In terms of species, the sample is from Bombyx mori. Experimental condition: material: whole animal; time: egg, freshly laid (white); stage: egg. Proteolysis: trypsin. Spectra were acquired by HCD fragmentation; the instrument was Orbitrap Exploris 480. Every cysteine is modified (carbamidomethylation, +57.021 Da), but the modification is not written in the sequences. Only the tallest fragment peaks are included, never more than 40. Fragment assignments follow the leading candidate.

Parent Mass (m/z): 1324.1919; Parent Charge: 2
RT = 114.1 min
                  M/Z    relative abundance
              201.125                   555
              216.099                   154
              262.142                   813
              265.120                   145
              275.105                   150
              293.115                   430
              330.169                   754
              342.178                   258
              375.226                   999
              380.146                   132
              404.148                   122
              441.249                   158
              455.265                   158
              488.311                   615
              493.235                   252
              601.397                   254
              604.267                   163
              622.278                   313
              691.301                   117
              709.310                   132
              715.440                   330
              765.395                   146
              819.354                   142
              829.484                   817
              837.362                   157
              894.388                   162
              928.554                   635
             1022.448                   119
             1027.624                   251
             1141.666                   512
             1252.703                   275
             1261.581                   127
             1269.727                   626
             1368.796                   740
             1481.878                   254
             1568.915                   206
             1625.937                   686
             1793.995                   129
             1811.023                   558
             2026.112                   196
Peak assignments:
b2	201.125
internal SQ	216.099
y2	262.142
internal EY-28	265.120
internal EY-18	275.105
internal EY	293.115
b3	330.169
internal VQN	342.178
y3	375.226
internal YES	380.146
internal VQNV	441.249
internal IVQN	455.265
y4	488.311
b4	493.235
y5	601.397
b5-18	604.267
b5	622.278
b6-18	691.301
b6	709.310
y6	715.440
b7-18	819.354
y7	829.484
b7	837.362
b8	894.388
y8	928.554
b9	1022.448
y9	1027.624
y10	1141.666
y11-17	1252.703
b12-18	1261.581
y11	1269.727
y12	1368.796
y13	1481.878
y14	1568.915
y15	1625.937
y17-17	1793.995
y17	1811.023
y19	2026.112
Possible sequences: {"SLEYESQGQGSIVQNVVNNLIIDK": "99%"}
Modifications: none
Elemental formula: C114H187N31O41
Precursor error: +7.2 ppm
Explained intensity: 98%
Observed mass: 2646.369 Da
Order not fixed by the main ion series: S1-L2, D23-K24